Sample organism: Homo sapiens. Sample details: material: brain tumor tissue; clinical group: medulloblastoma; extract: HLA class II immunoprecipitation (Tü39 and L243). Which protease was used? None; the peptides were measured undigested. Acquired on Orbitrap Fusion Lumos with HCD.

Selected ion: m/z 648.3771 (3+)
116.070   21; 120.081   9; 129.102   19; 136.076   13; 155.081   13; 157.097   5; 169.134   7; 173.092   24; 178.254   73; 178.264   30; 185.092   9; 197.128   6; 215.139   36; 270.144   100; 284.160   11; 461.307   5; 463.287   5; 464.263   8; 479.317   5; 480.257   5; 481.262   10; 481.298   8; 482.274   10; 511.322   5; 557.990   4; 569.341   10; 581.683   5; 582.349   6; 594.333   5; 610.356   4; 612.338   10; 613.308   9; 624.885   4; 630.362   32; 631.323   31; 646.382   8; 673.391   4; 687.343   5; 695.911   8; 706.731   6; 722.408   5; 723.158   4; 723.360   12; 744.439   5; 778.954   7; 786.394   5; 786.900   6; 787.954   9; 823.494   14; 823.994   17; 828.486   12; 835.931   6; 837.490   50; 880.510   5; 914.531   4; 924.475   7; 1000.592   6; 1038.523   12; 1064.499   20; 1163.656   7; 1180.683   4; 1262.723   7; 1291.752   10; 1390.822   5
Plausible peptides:
1. SPVKGYRIVYKPVSVPGP (confident, 98%)
Modified residues: none
Formula: C92H147N23O23
Source protein: Collagen alpha-1(XIV) chain (COL14A1, Q05707)
Position in protein: 854-871
Protein's organism: Homo sapiens
Observed mass: 1942.109 Da
Stretches of unproven order: S1-P2, K4-V9, P12-V13
Fragment assignments:
116.070   21 y1; 120.081   9 ?; 129.102   19 ?; 136.076   13 immonium Y; 155.081   13 y2-H2O; 157.097   5 a2; 169.134   7 ?; 173.092   24 y2; 178.254   73 ?; 178.264   30 ?; 185.092   9 b2; 197.128   6 ?; 215.139   36 ?; 270.144   100 y3; 284.160   11 b3; 461.307   5 ?; 463.287   5 ?; 464.263   8 ?; 479.317   5 ?; 480.257   5 ?; 481.262   10 ?; 481.298   8 ?; 482.274   10 ?; 511.322   5 ?; 557.990   4 ?; 569.341   10 y11-H2O++; 581.683   5 ?; 582.349   6 ?; 594.333   5 ?; 610.356   4 ?; 612.338   10 ?; 613.308   9 ?; 624.885   4 ?; 630.362   32 ?; 631.323   31 ?; 646.382   8 b11++; 673.391   4 ?; 687.343   5 ?; 695.911   8 ?; 706.731   6 ?; 722.408   5 ?; 723.158   4 ?; 723.360   12 ?; 744.439   5 b13++; 778.954   7 b14-H2O++; 786.394   5 ?; 786.900   6 ?; 787.954   9 b14++; 823.494   14 ?; 823.994   17 ?; 828.486   12 b15-H2O++; 835.931   6 ?; 837.490   50 b15++; 880.510   5 ?; 914.531   4 b17++; 924.475   7 ?; 1000.592   6 b9; 1038.523   12 ?; 1064.499   20 ?; 1163.656   7 b10; 1180.683   4 ?; 1262.723   7 ?; 1291.752   10 b11; 1390.822   5 ?